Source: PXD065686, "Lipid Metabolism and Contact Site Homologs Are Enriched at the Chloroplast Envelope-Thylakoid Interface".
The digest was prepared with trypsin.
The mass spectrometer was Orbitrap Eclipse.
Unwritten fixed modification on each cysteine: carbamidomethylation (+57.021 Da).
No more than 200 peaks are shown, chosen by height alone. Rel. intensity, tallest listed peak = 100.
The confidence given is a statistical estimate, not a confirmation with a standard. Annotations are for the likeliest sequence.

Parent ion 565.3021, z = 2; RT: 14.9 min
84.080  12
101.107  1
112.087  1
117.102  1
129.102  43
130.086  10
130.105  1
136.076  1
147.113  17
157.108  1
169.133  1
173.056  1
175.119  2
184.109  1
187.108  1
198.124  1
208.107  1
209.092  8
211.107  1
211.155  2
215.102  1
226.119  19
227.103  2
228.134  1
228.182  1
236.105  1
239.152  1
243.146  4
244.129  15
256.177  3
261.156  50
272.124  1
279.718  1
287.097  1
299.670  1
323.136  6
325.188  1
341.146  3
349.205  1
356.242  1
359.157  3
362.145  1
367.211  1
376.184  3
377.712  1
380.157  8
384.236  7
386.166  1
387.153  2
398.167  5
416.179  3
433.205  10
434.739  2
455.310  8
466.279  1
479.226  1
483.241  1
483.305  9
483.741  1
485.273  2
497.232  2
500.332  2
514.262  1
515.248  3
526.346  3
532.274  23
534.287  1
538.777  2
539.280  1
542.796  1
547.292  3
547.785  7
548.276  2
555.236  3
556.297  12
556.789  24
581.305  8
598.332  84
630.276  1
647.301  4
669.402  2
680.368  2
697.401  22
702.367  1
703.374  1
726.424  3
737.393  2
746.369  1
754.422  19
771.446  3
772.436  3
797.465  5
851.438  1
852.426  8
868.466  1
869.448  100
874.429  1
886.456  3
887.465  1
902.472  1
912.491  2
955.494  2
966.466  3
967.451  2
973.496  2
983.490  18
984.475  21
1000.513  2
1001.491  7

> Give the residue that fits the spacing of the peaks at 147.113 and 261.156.
gap=114.043; residue=asparagine (N); residue mass=114.043

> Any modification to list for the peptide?
Nope.

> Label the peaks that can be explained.
147.11 → y(1)
261.16 → y(2)
376.18 → y(3)
433.21 → y(4)
532.27 → y(5)
647.30 → y(6)
746.37 → y(7)
874.43 → y(8)
973.50 → y(9)
256.18 → b(2)
384.24 → b(3)
483.31 → b(4)
598.33 → b(5)
299.67 → b(5)²⁺
697.40 → b(6)
349.21 → b(6)²⁺
754.42 → b(7)
377.71 → b(7)²⁺
869.45 → b(8)
983.49 → b(9)
129.10 → y(1)-H2O
130.09 → y(1)-NH3
243.15 → y(2)-H2O
244.13 → y(2)-NH3
359.16 → y(3)-NH3
416.18 → y(4)-NH3
514.26 → y(5)-H2O
515.25 → y(5)-NH3
630.28 → y(6)-NH3
955.49 → y(9)-H2O
239.15 → b(2)-NH3
367.21 → b(3)-NH3
466.28 → b(4)-NH3
581.31 → b(5)-NH3
680.37 → b(6)-NH3
737.39 → b(7)-NH3
851.44 → b(8)-H2O
852.43 → b(8)-NH3
966.47 → b(9)-NH3
483.24 → b(9)-H2O²⁺
228.18 → a(2)
356.24 → a(3)
455.31 → a(4)
669.40 → a(6)
726.42 → a(7)
556.30 → precursor-H2O²⁺
556.79 → precursor-NH3²⁺
173.06 → internal GD
187.11 → internal VD-CO
215.10 → internal VD
228.13 → internal VQ
272.12 → internal DVG
287.10 → internal GDN
386.17 → internal VGDN
387.15 → internal DVGD
84.08 → Imm-K-NH3
101.11 → Imm-K
112.09 → Imm-R-NH3
130.11 → y(1)-H2O M+1
483.74 → b(9)-H2O²⁺ M+1

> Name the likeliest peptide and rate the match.
1. RVQVDVGDNK: confident, 99%

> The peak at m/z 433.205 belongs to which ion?
The peak at m/z 433.205 is y(4): the last 4 residues (GDNK), charge 1+.

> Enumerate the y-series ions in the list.
y1, y2, y3, y4, y5, y6, y7, y8 and y9.

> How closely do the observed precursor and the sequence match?
m/z (calc) = 565.3016; error = +0.8 ppm.

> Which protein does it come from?
Iron-sulfur cluster biosynthesis family protein (KIW84_035019, A0A9D4Y1R8, Pisum sativum), residues 231 to 240.